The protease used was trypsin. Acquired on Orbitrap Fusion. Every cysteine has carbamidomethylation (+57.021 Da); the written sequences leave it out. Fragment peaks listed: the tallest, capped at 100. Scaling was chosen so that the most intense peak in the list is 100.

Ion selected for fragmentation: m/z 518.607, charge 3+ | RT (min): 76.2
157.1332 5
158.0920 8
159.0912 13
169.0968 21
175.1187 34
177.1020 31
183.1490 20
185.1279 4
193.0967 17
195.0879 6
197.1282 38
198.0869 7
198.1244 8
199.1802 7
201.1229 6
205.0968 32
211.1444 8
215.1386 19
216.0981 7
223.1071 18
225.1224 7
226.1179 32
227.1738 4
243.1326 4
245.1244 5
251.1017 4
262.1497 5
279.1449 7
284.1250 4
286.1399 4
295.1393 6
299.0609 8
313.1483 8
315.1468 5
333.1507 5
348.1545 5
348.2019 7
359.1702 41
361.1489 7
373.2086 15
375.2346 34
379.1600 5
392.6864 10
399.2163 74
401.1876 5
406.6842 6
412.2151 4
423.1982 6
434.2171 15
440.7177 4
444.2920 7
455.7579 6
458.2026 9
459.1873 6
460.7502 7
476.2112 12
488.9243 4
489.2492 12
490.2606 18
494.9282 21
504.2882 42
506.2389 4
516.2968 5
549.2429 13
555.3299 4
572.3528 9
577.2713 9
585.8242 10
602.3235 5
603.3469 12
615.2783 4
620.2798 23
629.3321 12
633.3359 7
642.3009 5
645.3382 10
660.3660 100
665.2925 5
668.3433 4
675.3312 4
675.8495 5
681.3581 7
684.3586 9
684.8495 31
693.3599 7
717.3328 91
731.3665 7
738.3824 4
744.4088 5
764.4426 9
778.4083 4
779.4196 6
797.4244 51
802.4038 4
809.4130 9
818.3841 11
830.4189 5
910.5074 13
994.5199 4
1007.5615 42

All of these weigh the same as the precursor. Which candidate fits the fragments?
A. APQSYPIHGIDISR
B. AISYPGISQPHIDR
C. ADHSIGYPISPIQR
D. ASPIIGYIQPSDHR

Choice A (APQSYPIHGIDISR). Matching the b and y ions to the spectrum gives 15 for A, 2 for B, 1 for C and 1 for D.

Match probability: 99%
Interpreted peaks: 660.3660 y6, 399.2163 y7(2+), 797.4244 y7, 1007.5615 y9, 504.2882 y9(2+), 375.2346 y3, 175.1187 y1, 226.1179 internal PQ, 684.8495 y12-NH3(2+), 169.0968 b2, 494.9282 y13(3+), 183.1490 internal PI-CO, 490.2606 y4, 223.1071 internal SY-CO, 910.5074 y8, 629.3321 y11(2+), 603.3469 y5, 476.2112 internal PQSY, 684.3586 y12-H2O(2+), 211.1444 internal PI, 313.1483 internal PQS, 198.1244 internal PQ-CO, 158.0920 y1-NH3, 198.0869 internal QS-H2O, 633.3359 internal PIHGID, 216.0981 internal QS, 361.1489 internal QSY-H2O, 693.3599 y12(2+), 279.1449 b3-H2O, 348.2019 internal PIH, 195.0879 internal HG, 779.4196 y7-H2O, 201.1229 internal IS, 423.1982 internal HGID, 295.1393 internal PQS-H2O, 455.7579 y8(2+), 379.1600 internal QSY, 245.1244 y2-NH3, 262.1497 y2, 348.1545 internal SYP, 286.1399 internal GID, 251.1017 internal SY
Likely interfering peptide: GFLPADQMR/2 at m/z 517.76, with 205.0968 b2, 434.2171 y3, 549.2429 y4, 620.2798 y5, 717.3328 y6, 830.4189 y7